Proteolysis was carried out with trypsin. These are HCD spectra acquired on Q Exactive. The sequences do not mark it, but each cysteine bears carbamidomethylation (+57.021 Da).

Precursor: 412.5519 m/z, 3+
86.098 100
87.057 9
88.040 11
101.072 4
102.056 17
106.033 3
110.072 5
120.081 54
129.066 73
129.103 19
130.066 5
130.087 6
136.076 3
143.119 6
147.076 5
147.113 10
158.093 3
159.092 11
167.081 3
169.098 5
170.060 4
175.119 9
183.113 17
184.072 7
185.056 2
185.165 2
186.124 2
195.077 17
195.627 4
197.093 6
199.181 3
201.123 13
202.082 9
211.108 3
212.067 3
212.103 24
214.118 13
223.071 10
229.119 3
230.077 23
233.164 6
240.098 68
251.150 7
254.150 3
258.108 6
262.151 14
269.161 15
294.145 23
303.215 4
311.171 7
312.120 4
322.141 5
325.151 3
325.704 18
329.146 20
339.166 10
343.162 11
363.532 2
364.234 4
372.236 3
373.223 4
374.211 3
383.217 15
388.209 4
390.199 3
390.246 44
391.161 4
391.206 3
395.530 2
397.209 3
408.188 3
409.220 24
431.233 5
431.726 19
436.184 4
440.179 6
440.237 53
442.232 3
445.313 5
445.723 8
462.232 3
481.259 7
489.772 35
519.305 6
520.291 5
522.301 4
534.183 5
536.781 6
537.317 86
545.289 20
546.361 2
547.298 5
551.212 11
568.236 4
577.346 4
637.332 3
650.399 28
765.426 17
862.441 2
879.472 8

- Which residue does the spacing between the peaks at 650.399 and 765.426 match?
  They sit 115.027 apart, and that matches aspartate (D) (residue mass 115.027).

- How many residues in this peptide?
  10 residues.

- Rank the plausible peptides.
  EQVNDLFSRK
Probability: 0.99

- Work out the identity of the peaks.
  - 86.098: immonium L/I
- 537.317: y4
- 240.098: b2-H2O
- 120.081: immonium F
- 440.237: y7²⁺
- 390.246: y3
- 489.772: y8²⁺
- 650.399: y5
- 230.077: internal ND
- 545.289: y9-NH3²⁺
- 329.146: internal VND
- 431.726: y7-NH3²⁺
- 129.103: y1-H2O
- 325.704: y5²⁺
- 765.426: y6
- 102.056: a1
- 269.161: y4²⁺
- 383.217: y6²⁺
- 201.123: internal DL-CO
- 214.118: internal VN
- 343.162: internal NDL
- 88.040: immonium D
- 339.166: b3-H2O
- 147.113: y1
- 87.057: immonium N
- 202.082: internal ND-CO
- 879.472: y7
- 481.259: y8-NH3²⁺
- 519.305: y4-H2O
- 130.087: y1-NH3
- 258.108: b2
- 520.291: y4-NH3
- 431.233: y7-H2O²⁺
- 195.627: y3²⁺
- 568.236: b5-H2O
- 373.223: y3-NH3
- 303.215: y2
- 101.072: immonium Q
- 374.211: y6-H2O²⁺
- 391.206: internal FSR
- 229.119: internal DL
- 372.236: y3-H2O
- 442.232: internal VNDL
- 862.441: y7-NH3
- 186.124: internal VN-CO